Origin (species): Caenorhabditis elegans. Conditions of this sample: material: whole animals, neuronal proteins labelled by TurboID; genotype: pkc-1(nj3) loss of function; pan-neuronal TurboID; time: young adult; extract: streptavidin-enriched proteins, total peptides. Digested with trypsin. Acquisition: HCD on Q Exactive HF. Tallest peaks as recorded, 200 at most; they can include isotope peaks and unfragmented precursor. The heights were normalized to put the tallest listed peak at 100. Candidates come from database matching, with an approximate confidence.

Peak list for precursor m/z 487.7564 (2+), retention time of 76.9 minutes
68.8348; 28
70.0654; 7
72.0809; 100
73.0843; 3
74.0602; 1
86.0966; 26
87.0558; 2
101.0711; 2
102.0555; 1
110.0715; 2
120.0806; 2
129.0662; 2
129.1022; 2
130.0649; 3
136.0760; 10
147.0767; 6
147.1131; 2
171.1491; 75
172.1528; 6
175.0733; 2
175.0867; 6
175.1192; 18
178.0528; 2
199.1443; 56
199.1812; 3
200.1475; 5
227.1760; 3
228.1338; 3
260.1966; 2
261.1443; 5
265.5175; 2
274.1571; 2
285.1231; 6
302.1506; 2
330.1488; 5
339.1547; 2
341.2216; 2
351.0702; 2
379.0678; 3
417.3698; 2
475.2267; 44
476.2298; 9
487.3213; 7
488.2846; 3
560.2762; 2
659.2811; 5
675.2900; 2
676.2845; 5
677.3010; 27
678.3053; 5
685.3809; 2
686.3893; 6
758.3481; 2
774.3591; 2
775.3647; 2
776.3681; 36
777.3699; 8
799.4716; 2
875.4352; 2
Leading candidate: VVVW(+15.99)GQDR, 90%
PTMs: oxidation on W4 | Elemental formula: C43H67N13O13 | Calculated monoisotopic mass: 973.4981 Da | Precursor mass error: +0.1 ppm | Explained intensity: 70% | Backbone bonds with an ion: 5 of 7 | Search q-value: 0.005 | Protein: Methylcrotonoyl-CoA carboxylase subunit alpha, mitochondrial (mccc-1, O45430) | Species: Caenorhabditis elegans
Peak annotations: 72.08 [imm(V)] | 73.08 [imm(V) iso1] | 101.07 [imm(Q)] | 171.15 [a2] | 172.15 [a2 iso1] | 175.12 [y1] | 199.14 [b2] | 200.15 [b2 iso1] | 274.16 [internal VW(+15.99)-CO] | 302.15 [internal VW(+15.99)] | 330.15 [y5-H2O(2+)] | 339.15 [y5(2+)] | 475.23 [y4] | 476.23 [y4 iso1] | 677.30 [y5] | 678.31 [y5 iso1] | 776.37 [y6] | 777.37 [y6 iso1] | 875.44 [y7]